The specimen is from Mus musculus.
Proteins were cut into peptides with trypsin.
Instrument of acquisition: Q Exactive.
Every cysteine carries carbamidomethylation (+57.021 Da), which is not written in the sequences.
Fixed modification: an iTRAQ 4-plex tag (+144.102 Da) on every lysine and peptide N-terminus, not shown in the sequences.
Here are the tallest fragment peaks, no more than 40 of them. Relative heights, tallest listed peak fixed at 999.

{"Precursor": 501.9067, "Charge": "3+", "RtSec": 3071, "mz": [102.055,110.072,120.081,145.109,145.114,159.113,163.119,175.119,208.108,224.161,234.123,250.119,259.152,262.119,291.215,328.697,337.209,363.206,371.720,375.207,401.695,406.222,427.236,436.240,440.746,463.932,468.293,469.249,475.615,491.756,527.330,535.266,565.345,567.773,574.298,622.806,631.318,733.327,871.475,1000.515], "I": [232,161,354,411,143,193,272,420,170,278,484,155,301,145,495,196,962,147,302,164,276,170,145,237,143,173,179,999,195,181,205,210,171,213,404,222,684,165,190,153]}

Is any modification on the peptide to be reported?
Yes. Mods: phosphorylation on S5.

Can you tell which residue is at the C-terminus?
K (lysine).

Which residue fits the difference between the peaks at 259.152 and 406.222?
Here the gap is 147.070, a match for phenylalanine (F) with its residue mass of 147.068.

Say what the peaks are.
{"y1 +K": 291.22, "y2^2 +R": 224.16, "y4^2 +PE": 337.21, "b1 +N": 259.15, "b2 +F": 406.22, "b3 +E": 535.27, "y4-17^2": 328.70, "y5-98^2": 371.72, "y6-98": 871.48, "y6-98^2": 436.24, "y7-98": 1000.52, "y8-98^2": 574.30, "b5-98": 733.33, "precursor-98^3": 469.25, "immonium E": 102.06, "immonium F": 120.08, "whole tag": 145.11}

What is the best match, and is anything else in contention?
1. NFEES(ph)PERK (99%)

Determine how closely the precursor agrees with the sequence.
The mass error is -1.8 ppm, as the calculated m/z is 501.9076.

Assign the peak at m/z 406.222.
For m/z 406.222, the assignment is b2: the first 2 residues (NF), charge 1+.

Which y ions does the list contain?
y1, y2 and y4.